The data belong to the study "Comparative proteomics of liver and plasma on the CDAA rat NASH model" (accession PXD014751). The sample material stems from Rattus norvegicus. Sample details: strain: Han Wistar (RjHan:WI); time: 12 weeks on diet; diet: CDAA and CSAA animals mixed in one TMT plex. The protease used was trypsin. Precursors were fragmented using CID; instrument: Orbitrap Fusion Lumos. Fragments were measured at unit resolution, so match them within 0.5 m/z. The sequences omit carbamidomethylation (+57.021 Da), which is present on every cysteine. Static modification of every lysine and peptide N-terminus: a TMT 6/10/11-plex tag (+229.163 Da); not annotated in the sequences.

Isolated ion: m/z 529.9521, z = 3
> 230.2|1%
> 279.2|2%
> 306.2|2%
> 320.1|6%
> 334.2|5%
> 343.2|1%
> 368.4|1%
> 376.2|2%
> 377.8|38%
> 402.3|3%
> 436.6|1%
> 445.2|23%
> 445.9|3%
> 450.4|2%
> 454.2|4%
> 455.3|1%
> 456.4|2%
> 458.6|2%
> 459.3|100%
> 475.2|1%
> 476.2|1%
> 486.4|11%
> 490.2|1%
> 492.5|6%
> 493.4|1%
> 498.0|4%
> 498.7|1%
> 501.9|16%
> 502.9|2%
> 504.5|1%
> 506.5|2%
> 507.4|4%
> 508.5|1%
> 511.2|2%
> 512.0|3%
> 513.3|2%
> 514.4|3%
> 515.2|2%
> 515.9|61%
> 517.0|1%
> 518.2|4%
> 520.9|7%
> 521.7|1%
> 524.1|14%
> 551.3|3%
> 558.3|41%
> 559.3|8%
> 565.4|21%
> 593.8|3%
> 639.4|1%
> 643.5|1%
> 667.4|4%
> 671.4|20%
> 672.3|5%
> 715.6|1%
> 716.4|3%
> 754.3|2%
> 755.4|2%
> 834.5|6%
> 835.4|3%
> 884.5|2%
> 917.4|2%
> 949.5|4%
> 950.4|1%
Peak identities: {"y3 +NRL": 402.3, "y5 +VG": 558.3, "y6 +L": 671.4, "y7 +Y": 834.5, "y8 +D": 949.5, "b2 +SH": 454.2, "b3 +G": 511.2, "b4 2+ +Q": 320.1, "b5 +D": 754.3, "b5 2+": 377.8, "b6 +Y": 917.4, "b7 2+ +L": 515.9, "b8 2+ +V": 565.4, "b9 2+ +G": 593.8, "b11 3+ +NR": 486.4, "y4 or b6 2+": 459.3, "prec-H2O 3+": 524.1, "b2 iso1": 455.3, "y5 iso1": 559.3, "y6 iso1": 672.3, "y7 iso1": 835.4, "y8 iso1": 950.4}
Peptide call: SHGQDYLVGNRL, probability 0.99
Modified residues: only the fixed ones | Molecular formula: C66[13C]4H111N20[15N]O21 | Calculated mass: 1586.8368 Da | Precursor error: -1.5 ppm | Matched intensity: 74% | Cleavages seen: 9 of 11 | Specificity: one end was not made by the enzyme | Order not fixed by the main ion series: S1-H2, N10-R11